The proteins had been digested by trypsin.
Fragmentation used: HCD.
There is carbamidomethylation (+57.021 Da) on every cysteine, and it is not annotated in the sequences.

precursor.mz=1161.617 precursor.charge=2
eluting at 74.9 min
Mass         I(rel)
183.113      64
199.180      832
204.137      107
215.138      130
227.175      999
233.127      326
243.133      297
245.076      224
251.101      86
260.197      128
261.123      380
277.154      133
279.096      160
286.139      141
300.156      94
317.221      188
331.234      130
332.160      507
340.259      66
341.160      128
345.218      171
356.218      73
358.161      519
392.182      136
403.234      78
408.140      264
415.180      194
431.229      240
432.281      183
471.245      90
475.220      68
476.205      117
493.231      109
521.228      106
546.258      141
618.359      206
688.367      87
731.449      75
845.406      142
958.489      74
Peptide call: LLIEDYPYAVDGLEIWTAIK
ID confidence: 90%
Intensity explained: 61%; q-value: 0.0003; Measured neutral mass: 2321.219 Da
Peak annotations: {"199.180": "a2+", "227.175": "b2+", "260.197": "y2+", "286.139": "int(AVD)", "300.156": "int(GLE)", "331.234": "y3+", "332.160": "int(PYA)", "340.259": "b3+", "356.218": "int(LIE)", "358.161": "int(IED)", "408.140": "int(EDY)", "415.180": "int(DGLE)", "431.229": "int(PYAV)", "432.281": "y4+", "471.245": "int(LIED)", "521.228": "int(IEDY)", "546.258": "int(PYAVD)", "618.359": "y5+", "731.449": "y6+"}